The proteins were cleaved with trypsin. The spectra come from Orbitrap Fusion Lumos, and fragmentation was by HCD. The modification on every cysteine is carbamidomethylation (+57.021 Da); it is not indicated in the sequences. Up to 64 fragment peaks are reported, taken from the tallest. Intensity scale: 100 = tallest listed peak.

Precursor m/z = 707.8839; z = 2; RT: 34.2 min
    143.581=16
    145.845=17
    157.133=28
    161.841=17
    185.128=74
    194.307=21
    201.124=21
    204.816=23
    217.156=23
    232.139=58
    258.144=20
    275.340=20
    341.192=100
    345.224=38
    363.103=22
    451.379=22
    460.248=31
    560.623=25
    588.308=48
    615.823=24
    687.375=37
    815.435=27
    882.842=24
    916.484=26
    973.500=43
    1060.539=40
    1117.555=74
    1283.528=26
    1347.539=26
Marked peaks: [(157.133, "a2"), (185.128, "b2"), (232.139, "y2"), (258.144, "internal-LGS"), (345.224, "y3"), (460.248, "y4"), (588.308, "y5"), (615.823, "y12++"), (687.375, "y6"), (815.435, "y7"), (916.484, "y8"), (973.500, "y9"), (1060.539, "y10"), (1117.555, "y11")]
Shortlist:
1. IALGSGTQVQDIGR | 0.99
Mods: none
Chemical formula: C59H103N19O21
Mass error: -3.1 ppm
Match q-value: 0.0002
Residues the ladder does not order: I1-A2, G13-R14